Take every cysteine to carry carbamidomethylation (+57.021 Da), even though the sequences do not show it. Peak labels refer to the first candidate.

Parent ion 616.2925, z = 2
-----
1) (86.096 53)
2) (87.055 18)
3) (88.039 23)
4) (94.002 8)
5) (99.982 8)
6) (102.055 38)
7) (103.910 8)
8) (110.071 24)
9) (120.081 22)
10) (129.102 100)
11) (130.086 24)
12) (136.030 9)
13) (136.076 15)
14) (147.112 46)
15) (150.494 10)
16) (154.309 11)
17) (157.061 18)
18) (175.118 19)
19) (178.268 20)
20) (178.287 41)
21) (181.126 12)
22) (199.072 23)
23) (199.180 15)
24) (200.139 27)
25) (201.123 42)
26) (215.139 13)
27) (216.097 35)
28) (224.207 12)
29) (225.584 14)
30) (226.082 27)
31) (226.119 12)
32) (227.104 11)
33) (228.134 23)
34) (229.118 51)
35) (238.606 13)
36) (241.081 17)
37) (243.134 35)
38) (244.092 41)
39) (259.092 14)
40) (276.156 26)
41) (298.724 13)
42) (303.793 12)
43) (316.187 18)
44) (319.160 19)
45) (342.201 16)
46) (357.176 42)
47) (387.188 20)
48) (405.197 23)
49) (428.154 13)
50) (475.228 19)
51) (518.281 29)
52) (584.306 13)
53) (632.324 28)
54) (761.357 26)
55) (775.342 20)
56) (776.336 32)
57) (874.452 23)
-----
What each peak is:
147.112,y1+
276.156,y2+
405.197,y3+
518.281,y4+
632.324,y5+
874.452,y7+
244.092,b2+
129.102,y1-H2O+
130.086,y1-NH3+
387.188,y3-H2O+
226.082,b2-H2O+
87.055,a1+
216.097,a2+
357.176,int(ENL)
86.096,L/I immonium
102.055,E immonium
Candidates:
- NENLENLEEK (prob. 0.99)
Modifications: none
Calculated mass: 1230.5728 Da
Error: -1.9 ppm
Matched intensity: 43%
Organism: Homo sapiens
Order not fixed by the main ion series: N1-E2, L4-E5

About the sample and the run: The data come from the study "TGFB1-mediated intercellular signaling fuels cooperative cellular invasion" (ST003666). The specimen is from Homo sapiens. Recorded for this sample: material: conditioned medium; strain: leader subpopulation. The peptides come from proteins digested with trypsin. The instrument in this experiment was Thermo Orbitrap Fusion Lumos Tribrid; ions were fragmented by HCD.